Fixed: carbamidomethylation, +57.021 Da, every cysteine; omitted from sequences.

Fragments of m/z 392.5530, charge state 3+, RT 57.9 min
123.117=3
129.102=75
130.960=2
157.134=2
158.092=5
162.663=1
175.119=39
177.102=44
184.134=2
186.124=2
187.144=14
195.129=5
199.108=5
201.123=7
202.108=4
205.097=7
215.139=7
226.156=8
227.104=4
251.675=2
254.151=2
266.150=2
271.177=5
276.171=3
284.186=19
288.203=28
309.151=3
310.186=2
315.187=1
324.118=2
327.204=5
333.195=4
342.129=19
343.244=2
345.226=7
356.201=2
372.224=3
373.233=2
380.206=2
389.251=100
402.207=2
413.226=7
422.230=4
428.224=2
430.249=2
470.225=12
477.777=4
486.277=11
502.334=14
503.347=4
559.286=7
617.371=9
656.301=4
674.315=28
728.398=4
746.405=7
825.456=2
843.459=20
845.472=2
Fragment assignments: 158.092 is y1-NH3, 175.119 is y1, 177.102 is a2, 186.124 is y3-H2O²⁺, 187.144 is internal IT-CO, 195.129 is y3²⁺, 199.108 is internal PE-CO, 205.097 is b2, 215.139 is internal IT, 226.156 is internal KP, 227.104 is internal PE, 251.675 is y4²⁺, 271.177 is y2-NH3, 276.171 is internal FK, 288.203 is y2, 315.187 is b3-H2O, 324.118 is internal PED-H2O, 333.195 is b3, 342.129 is internal PED, 372.224 is y3-NH3, 389.251 is y3, 422.230 is y7²⁺, 430.249 is b4, 470.225 is internal KPED, 486.277 is y8²⁺, 502.334 is y4, 559.286 is b5, 617.371 is y5, 656.301 is b6-H2O, 674.315 is b6, 728.398 is y6-H2O, 746.405 is y6, 825.456 is y7-H2O, 843.459 is y7
Match: GFKPEDITIR, very high
Theoretical neutral mass: 1174.6346 Da
Precursor mass error: +2.2 ppm
Backbone bonds with an ion: 8 of 9
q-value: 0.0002
Neutral mass: 1174.637 Da

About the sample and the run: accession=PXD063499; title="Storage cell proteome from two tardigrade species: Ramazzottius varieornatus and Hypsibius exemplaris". Organisms in this study: Ramazzottius varieornatus and Hypsibius exemplaris. Conditions of this sample: material: storage cells; treatment: starved 48 h. Protein digestion was performed with trypsin. Note that the data were acquired on Orbitrap Exploris 480 with HCD fragmentation.